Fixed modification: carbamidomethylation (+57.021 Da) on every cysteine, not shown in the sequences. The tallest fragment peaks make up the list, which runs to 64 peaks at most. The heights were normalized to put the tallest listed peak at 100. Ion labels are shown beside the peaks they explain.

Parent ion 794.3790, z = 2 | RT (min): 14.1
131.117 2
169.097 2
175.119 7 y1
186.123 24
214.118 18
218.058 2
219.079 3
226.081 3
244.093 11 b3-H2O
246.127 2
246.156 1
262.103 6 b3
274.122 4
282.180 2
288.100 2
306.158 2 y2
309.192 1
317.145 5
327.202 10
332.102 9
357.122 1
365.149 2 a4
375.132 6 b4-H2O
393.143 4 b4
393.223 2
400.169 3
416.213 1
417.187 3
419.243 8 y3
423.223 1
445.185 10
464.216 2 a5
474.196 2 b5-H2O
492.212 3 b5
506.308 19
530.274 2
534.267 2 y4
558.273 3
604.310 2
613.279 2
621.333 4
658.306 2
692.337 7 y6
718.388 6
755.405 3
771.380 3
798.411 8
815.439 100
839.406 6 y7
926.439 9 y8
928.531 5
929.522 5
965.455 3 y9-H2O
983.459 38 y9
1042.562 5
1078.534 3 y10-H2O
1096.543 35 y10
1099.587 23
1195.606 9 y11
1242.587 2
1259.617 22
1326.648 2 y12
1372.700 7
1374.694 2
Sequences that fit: {"SSSMVLGSFGTDLMR": "99%"}
PTMs: none; Formula: C66H110N18O23S2; Precursor mass error: +0.1 ppm; Matched intensity: 33%; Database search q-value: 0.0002; Observed mass: 1586.743 Da; Residues the ladder does not order: G10-T11

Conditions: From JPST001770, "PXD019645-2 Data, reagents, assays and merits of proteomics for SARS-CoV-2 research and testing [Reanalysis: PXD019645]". Protein digestion was performed with trypsin. For these measurements the instrument was Orbitrap Fusion Lumos.